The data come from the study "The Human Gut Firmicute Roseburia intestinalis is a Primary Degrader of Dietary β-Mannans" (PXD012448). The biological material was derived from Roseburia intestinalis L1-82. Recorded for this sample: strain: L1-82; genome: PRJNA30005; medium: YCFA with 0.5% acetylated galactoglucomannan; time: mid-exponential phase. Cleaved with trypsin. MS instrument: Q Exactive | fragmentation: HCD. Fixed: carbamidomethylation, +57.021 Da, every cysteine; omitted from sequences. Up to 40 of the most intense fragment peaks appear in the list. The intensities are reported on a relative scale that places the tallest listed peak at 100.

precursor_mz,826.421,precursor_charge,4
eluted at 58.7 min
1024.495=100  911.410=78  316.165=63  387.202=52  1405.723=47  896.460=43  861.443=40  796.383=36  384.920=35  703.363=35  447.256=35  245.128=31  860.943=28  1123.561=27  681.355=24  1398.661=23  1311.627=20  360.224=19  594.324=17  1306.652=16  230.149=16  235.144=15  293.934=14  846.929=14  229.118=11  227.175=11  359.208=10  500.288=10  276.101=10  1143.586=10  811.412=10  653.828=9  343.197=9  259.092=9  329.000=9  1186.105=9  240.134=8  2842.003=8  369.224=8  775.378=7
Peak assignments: y3 +NVK (360.224) | y4 +S (447.256) | y5 +F (594.324) | y6 +S (681.355) | y7 +D (796.383) | y8 +D (911.410) | y9 +L (1024.495) | y10 +V (1123.561) | y12 +GM (1311.627) | y13 +S (1398.661) | b2 +TK (230.149) | b10 (1143.586) | b11 +Y (1306.652) | b11(2+) (653.828) | b12 +V (1405.723) | b12(2+) (703.363) | b15(2+) +PFA (860.943) | b16(2+) +A (896.460) | y3-17 (343.197) | ID internal (229.118) | PF internal (245.128) | EE internal (259.092) | SGM internal (276.101) | PFA internal (316.165) | PFAA internal (387.202) | PFAAI internal (500.288) | b15(2+)+i (861.443)
Candidate sequences:
  TKIDGKEEEIYVPFAAISGMVLDDSFSNVK | near certain, 99%
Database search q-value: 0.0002 | Measured neutral mass: 3301.655 Da | Residues whose order the peaks leave open: T1-K2, I3-I10, P13-A15, G19-M20, N28-K30